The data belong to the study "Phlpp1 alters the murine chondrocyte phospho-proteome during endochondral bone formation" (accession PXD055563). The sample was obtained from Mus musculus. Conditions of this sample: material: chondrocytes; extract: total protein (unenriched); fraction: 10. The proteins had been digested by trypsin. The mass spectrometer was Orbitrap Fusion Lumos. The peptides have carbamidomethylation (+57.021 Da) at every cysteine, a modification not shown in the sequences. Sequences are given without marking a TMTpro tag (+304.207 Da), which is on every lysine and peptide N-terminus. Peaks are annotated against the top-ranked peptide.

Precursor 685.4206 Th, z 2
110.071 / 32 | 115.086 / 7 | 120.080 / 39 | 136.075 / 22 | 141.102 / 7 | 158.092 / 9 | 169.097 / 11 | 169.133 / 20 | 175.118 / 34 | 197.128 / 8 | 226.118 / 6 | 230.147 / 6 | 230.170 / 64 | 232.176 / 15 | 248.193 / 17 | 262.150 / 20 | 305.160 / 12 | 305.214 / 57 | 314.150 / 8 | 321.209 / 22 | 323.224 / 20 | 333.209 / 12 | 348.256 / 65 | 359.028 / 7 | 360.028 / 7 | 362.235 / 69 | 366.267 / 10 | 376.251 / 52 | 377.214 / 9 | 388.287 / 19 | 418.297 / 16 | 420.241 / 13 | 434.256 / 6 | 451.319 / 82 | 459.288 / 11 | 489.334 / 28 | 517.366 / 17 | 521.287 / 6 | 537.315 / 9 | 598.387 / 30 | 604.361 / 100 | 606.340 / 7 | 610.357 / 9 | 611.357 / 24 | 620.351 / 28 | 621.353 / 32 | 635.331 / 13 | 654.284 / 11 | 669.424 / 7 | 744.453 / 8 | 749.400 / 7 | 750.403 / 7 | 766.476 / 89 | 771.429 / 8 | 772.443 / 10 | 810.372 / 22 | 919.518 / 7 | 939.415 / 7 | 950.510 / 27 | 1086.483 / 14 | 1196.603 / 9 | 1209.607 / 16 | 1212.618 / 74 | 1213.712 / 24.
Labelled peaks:
  120.080 imm F
  305.214 intact tag
  348.256 a1
  376.251 b1
  451.319 y1
  489.334 b2
  598.387 y2
  604.361 b3
  669.424 y3
  766.476 y4
  919.518 b6
Candidates: {"ALDPAFK": 0.99}
Mods: only the fixed ones
Molecular formula: C52[13C]14H106N10[15N]4O16
Monoisotopic mass: 1368.8262 Da
Precursor error: +0.3 ppm
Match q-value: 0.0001
Source protein: Laminin subunit beta-1 (Lamb1, P02469)
Residues: 209-215
Organism: Mus musculus
Order not shown by the fragments: none